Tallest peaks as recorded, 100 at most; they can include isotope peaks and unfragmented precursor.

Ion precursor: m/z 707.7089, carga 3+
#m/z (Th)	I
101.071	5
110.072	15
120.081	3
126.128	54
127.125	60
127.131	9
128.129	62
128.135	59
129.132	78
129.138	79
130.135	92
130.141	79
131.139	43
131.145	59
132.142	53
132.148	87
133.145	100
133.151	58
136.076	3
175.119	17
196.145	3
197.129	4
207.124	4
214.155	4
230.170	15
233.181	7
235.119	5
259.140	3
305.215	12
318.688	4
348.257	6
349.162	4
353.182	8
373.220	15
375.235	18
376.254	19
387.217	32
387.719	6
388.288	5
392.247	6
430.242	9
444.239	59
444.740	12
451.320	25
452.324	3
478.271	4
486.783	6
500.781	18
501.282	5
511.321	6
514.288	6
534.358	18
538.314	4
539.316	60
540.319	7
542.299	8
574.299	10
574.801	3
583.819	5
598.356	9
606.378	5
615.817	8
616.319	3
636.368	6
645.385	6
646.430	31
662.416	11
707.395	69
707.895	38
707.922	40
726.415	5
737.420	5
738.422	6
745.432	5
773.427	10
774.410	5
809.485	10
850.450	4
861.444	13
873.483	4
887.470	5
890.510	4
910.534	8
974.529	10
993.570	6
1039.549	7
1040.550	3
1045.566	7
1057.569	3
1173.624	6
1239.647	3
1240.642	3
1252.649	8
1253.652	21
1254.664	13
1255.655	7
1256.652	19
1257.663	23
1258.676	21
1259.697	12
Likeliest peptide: (+304.21)-AYPHNLM(+15.99)TFQM(+15.99)K(+304.21) - 99%
Molecular formula: C83[13C]14H151N19[15N]4O25S2
Precursor error: +0.2 ppm
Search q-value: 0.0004
Precursor neutral mass: 2120.105 Da
Peak annotations:
451.320: y1
598.356: y2
726.415: y3
873.483: y4
974.529: y5
376.254: b1
539.316: b2
636.368: b3
773.427: b4
387.217: b4 2+
887.470: b5
444.239: b5 2+
500.781: b6 2+
574.299: b7 2+
534.358: y2-CH4SO
662.416: y3-CH4SO
809.485: y4-CH4SO
910.534: y5-CH4SO
1057.569: y6-CH4SO
615.817: b8-H2O 2+
348.257: a1
511.321: a2
745.432: a4
349.162: int(PHN)
101.071: Q immonium
110.072: H immonium
120.081: F immonium
136.076: Y immonium
305.215: cleaved tag
126.128: tag reporter
127.125: tag reporter
127.131: tag reporter
128.129: tag reporter
128.135: tag reporter
129.132: tag reporter
129.138: tag reporter
130.135: tag reporter
130.141: tag reporter
131.139: tag reporter
131.145: tag reporter
132.142: tag reporter
132.148: tag reporter
133.145: tag reporter
133.151: tag reporter
387.719: b4 2+ isotope
444.740: b5 2+ isotope
452.324: y1 isotope
501.282: b6 2+ isotope
540.319: b2 isotope
574.801: b7 2+ isotope
616.319: b8-H2O 2+ isotope

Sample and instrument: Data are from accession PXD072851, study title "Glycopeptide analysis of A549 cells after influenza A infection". Experimental condition: organism: Homo sapiens; influenza A virus; strain: A549; material: cells; fraction: F13. Peptides were produced with trypsin as the protease. These are HCD spectra.